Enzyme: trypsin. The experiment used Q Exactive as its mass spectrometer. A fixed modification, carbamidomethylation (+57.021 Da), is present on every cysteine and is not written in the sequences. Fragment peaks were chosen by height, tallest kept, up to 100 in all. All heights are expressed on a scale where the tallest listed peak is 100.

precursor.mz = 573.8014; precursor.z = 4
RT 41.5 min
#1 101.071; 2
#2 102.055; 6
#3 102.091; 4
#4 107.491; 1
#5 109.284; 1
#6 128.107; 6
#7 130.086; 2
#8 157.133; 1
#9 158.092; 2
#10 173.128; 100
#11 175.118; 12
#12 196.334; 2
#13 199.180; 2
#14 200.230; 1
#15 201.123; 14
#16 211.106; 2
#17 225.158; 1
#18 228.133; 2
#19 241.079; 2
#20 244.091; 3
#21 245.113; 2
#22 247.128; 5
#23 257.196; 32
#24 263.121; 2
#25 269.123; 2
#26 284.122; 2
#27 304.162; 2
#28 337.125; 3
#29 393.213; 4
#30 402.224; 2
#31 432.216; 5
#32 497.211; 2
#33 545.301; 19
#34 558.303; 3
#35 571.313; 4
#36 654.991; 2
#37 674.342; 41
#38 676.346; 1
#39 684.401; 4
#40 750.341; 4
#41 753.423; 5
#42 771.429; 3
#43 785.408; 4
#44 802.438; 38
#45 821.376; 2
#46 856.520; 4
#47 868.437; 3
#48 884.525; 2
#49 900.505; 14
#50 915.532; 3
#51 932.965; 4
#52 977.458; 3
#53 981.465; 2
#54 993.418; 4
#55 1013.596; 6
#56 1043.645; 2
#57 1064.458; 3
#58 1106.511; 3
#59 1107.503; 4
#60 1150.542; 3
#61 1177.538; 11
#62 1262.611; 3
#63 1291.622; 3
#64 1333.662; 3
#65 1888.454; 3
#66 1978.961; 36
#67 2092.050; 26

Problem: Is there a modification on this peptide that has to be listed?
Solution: The answer is no.

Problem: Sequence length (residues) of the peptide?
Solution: Residues: 19.

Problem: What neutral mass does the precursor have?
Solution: (m/z − 1.00728) × 4 = 2291.176 Da.

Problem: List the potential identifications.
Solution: SLINEYRATEEAIKELQER, probability 0.99

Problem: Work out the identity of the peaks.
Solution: imm Q (101.071), imm E (102.055), y1-NH3 (158.092), a2 (173.128), y1 (175.118), b2 (201.123), internal IN (228.133), internal NE (244.091), y2 (304.162), y6-NH3^2+ (393.213), y3 (432.216), y4 (545.301), y9^2+ (558.303), y5 (674.342), y6-NH3 (785.408), y6 (802.438), y14^2+ (868.437), y7 (915.532), y15^2+ (932.965), y16-NH3^2+ (981.465), y16 (1978.961), y17 (2092.050)

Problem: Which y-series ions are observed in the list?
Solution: y1, y2, y3, y4, y5, y6, y7, y9, y14, y15, y16 and y17.

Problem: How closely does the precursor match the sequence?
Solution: The expected m/z is 573.8012, making the error +0.3 ppm.

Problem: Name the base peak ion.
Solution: At m/z 173.128 the ion is a2, which denotes the first 2 residues (SL), charge 1+, minus CO.

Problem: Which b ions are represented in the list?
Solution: b2.